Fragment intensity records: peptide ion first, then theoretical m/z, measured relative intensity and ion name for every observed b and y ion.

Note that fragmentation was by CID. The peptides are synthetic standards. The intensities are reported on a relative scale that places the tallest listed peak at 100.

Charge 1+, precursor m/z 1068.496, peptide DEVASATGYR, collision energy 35
[395.204, 1] y3;
[496.251, 2] y4;
[567.289, 2] y5;
[654.321, 3] y6;
[725.358, 2] y7;
[824.426, 39] y8;
[953.469, 100] y9

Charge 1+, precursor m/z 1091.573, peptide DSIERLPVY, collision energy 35
[378.202, 2] y3;
[491.286, 1] y4;
[601.294, 15] b5;
[647.388, 14] y5;
[714.378, 6] b6;
[889.514, 1] y7;
[910.499, 7] b8;
[976.546, 100] y8

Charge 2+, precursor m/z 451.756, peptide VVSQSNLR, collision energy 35
[175.119, 2] y1;
[199.144, 28] b2;
[286.176, 4] b3;
[288.203, 2] y2;
[352.688, 20] y6²⁺;
[402.246, 7] y3;
[414.235, 3] b4;
[489.278, 15] y4;
[501.267, 1] b5;
[617.337, 6] y5;
[704.369, 100] y6;
[728.394, 1] b7;
[803.437, 2] y7

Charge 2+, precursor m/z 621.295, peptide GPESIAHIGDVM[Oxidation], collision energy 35
[265.122, 20] y2;
[284.124, 9] b3;
[344.160, 1] y6²⁺;
[371.156, 6] b4;
[379.679, 3] y7²⁺;
[380.149, 4] y3;
[436.221, 2] y8²⁺;
[437.170, 17] y4;
[484.240, 11] b5;
[489.238, 4] b10²⁺;
[538.772, 14] b11²⁺;
[544.258, 2] y10²⁺;
[550.254, 20] y5;
[555.277, 11] b6;
[592.784, 10] y11²⁺;
[687.313, 31] y6;
[692.336, 18] b7;
[758.350, 96] y7;
[805.420, 38] b8;
[862.442, 17] b9;
[871.434, 19] y8;
[958.466, 32] y9;
[977.469, 40] b10;
[1076.537, 100] b11;
[1087.509, 7] y10

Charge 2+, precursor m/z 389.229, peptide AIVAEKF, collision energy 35
[166.086, 11] y1;
[185.128, 35] b2;
[284.197, 13] b3;
[294.181, 3] y2;
[297.168, 10] y5²⁺;
[306.689, 2] b6²⁺;
[355.234, 5] b4;
[423.224, 6] y3;
[484.277, 3] b5;
[494.261, 28] y4;
[593.329, 100] y5;
[612.372, 11] b6

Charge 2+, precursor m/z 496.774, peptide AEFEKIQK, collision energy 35
[147.113, 3] y1;
[201.087, 20] b2;
[275.171, 3] y2;
[303.150, 2] b5²⁺;
[348.155, 4] b3;
[388.255, 15] y3;
[396.734, 100] y6²⁺;
[461.256, 16] y7²⁺;
[477.198, 6] b4;
[516.350, 18] y4;
[605.293, 3] b5;
[645.393, 20] y5;
[718.377, 8] b6;
[792.461, 57] y6;
[846.436, 12] b7